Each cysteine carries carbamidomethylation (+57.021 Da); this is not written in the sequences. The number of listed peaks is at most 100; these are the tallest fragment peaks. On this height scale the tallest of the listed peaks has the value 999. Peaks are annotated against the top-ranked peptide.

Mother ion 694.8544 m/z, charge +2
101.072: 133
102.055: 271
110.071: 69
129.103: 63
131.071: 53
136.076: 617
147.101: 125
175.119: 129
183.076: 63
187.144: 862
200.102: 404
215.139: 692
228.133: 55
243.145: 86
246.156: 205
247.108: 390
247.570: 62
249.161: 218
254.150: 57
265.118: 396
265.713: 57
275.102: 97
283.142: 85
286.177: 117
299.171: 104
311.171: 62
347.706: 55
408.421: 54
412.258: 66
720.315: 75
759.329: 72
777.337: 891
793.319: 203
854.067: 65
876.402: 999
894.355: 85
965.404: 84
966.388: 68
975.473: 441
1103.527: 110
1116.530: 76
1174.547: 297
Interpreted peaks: 101.07: imm Q | 102.06: imm E | 175.12: y1+ | 187.14: a2+ | 200.10: int(AQ) | 215.14: b2+ | 228.13: int(QV) | 246.16: y2+ | 286.18: b3+ | 299.17: int(AQV) | 412.26: int(LAQV) | 720.32: y6+ | 759.33: y7-H2O+ | 777.34: y7+ | 876.40: y8+ | 975.47: y9+ | 1103.53: y10+
Peptide candidates: {"TLAQVVGSEEEAR": 0.99}
Calculated monoisotopic mass: 1387.6943 Da | Mass error: -0.1 ppm | Explained intensity: 62% | Bond coverage: 8 of 12 | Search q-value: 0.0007 | Precursor neutral mass: 1387.694 Da

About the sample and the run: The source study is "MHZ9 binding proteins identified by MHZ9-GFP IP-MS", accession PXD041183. Species: Oryza sativa. Conditions of this sample: material: etiolated seedlings; treatment: ethylene; dose: 10 μL/L; time: 8 h ethylene, 2-day-old seedlings; extract: GFP-Trap immunoprecipitation. Digestion protease: trypsin. The data come from Q Exactive.